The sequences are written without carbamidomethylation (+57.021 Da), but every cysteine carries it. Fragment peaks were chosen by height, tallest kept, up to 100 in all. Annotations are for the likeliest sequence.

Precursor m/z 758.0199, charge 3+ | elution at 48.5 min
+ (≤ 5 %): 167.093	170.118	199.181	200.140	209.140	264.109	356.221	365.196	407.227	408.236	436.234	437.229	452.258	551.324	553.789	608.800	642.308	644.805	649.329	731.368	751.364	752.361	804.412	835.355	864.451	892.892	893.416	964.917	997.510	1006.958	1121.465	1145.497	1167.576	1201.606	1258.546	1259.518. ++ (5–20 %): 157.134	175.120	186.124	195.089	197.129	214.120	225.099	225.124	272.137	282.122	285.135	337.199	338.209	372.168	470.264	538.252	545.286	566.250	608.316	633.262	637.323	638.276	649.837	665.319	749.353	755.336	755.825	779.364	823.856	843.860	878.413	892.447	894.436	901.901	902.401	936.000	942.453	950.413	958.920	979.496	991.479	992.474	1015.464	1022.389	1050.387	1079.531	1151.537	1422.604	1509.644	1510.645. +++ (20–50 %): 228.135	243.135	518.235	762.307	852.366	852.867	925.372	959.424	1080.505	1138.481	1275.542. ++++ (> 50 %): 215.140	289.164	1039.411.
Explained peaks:
| m/z | ion |
|---|---|
| 175.120 | y_1 |
| 289.164 | y_2 |
| 518.235 | y_4 |
| 633.262 | y_5 |
| 762.307 | y_6 |
| 925.372 | y_7 |
| 1039.411 | y_8 |
| 1138.481 | y_9 |
| 1275.542 | y_10 |
| 638.276 | y_10²⁺ |
| 1422.604 | y_11 |
| 1509.644 | y_12 |
| 823.856 | y_13²⁺ |
| 852.366 | y_14²⁺ |
| 901.901 | y_15²⁺ |
| 958.920 | y_16²⁺ |
| 1015.464 | y_17²⁺ |
| 243.135 | b_2 |
| 356.221 | b_3 |
| 470.264 | b_4 |
| 997.510 | b_9 |
| 272.137 | y_2-NH3 |
| 1022.389 | y_8-NH3 |
| 1121.465 | y_9-NH3 |
| 843.860 | y_14-NH3²⁺ |
| 892.892 | y_15-H2O²⁺ |
| 950.413 | y_16-NH3²⁺ |
| 1006.958 | y_17-NH3²⁺ |
| 225.124 | b_2-H2O |
| 338.209 | b_3-H2O |
| 452.258 | b_4-H2O |
| 551.324 | b_5-H2O |
| 979.496 | b_9-H2O |
| 608.316 | b_11-H2O²⁺ |
| 215.140 | a_2 |
| 167.093 | int. GH-CO |
| 186.124 | int. NV-CO |
| 195.089 | int. GH |
| 200.140 | int. IN-CO |
| 214.120 | int. NV |
| 225.099 | int. HS |
| 228.135 | int. IN |
| 264.109 | int. GHS-H2O |
| 282.122 | int. GHS |
| 285.135 | int. FH |
| 372.168 | int. HSF |
| 852.867 | y_14²⁺ iso1 |
| 902.401 | y_15²⁺ iso1 |
| 959.424 | y_16²⁺ iso1 |
| 1510.645 | y_12 iso1 |
Assignment: EIINVGHSFHVNYEDNDNR
Estimated confidence: 99%
Mods: none; Theoretical neutral mass: 2271.0305 Da; Intensity explained: 71%; Protein's organism: Zalophus californianus; Observed mass: 2271.038 Da; Order not shown by the fragments: E1-I2, N16-D17

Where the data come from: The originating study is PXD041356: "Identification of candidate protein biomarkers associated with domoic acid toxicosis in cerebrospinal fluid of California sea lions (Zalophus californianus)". Sample organism: Zalophus californianus. Recorded for this sample: material: cerebrospinal fluid; setting: stranded animals in rehabilitation, collected post-mortem. Digest: trypsin. Mass spectrometer: Orbitrap Fusion Lumos.